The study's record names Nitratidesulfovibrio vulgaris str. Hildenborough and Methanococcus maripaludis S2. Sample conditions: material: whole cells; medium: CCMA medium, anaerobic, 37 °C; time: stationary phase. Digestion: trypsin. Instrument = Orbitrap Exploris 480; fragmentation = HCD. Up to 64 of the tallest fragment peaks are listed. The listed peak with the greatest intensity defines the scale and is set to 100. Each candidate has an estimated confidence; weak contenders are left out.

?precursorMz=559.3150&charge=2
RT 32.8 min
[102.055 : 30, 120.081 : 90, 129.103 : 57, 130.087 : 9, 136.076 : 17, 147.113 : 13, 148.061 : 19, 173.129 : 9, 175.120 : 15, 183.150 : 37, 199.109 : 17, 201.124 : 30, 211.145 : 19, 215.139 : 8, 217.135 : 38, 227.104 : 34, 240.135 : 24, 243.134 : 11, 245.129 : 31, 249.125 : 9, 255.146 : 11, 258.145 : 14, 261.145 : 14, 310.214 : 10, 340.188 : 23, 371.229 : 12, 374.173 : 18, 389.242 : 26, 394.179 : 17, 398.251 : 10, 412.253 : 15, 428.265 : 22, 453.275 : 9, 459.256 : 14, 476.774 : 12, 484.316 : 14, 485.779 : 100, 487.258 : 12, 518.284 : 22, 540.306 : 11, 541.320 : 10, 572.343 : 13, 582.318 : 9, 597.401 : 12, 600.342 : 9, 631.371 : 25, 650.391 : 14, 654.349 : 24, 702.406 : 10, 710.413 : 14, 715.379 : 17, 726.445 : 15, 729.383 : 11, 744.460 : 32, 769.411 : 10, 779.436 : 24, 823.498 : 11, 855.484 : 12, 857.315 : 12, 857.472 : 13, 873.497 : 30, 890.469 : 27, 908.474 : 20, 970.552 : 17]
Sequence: FPELIEKIE
Estimated probability: 0.99
Modified residues: none | Calculated mass: 1116.6067 Da | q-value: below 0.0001 | Protein's organism: Methanococcus maripaludis
Annotation:
[102.055 : 30 imm E, 120.081 : 90 imm F, 129.103 : 57 none, 130.087 : 9 none, 136.076 : 17 none, 147.113 : 13 none, 148.061 : 19 y1, 173.129 : 9 none, 175.120 : 15 none, 183.150 : 37 none, 199.109 : 17 int PE-CO, 201.124 : 30 none, 211.145 : 19 none, 215.139 : 8 none, 217.135 : 38 a2, 227.104 : 34 int PE, 240.135 : 24 int EK-H2O, 243.134 : 11 y2-H2O, 245.129 : 31 b2, 249.125 : 9 none, 255.146 : 11 none, 258.145 : 14 int EK, 261.145 : 14 y2, 310.214 : 10 none, 340.188 : 23 int PEL, 371.229 : 12 y3-H2O, 374.173 : 18 b3, 389.242 : 26 y3, 394.179 : 17 none, 398.251 : 10 none, 412.253 : 15 none, 428.265 : 22 none, 453.275 : 9 int PELI, 459.256 : 14 none, 476.774 : 12 none, 484.316 : 14 int LIEK, 485.779 : 100 none, 487.258 : 12 b4, 518.284 : 22 y4, 540.306 : 11 none, 541.320 : 10 none, 572.343 : 13 a5, 582.318 : 9 int PELIE, 597.401 : 12 none, 600.342 : 9 b5, 631.371 : 25 y5, 650.391 : 14 none, 654.349 : 24 none, 702.406 : 10 none, 710.413 : 14 int PELIEK, 715.379 : 17 none, 726.445 : 15 y6-H2O, 729.383 : 11 b6, 744.460 : 32 y6, 769.411 : 10 none, 779.436 : 24 none, 823.498 : 11 none, 855.484 : 12 y7-H2O, 857.315 : 12 none, 857.472 : 13 b7, 873.497 : 30 y7, 890.469 : 27 none, 908.474 : 20 none, 970.552 : 17 none]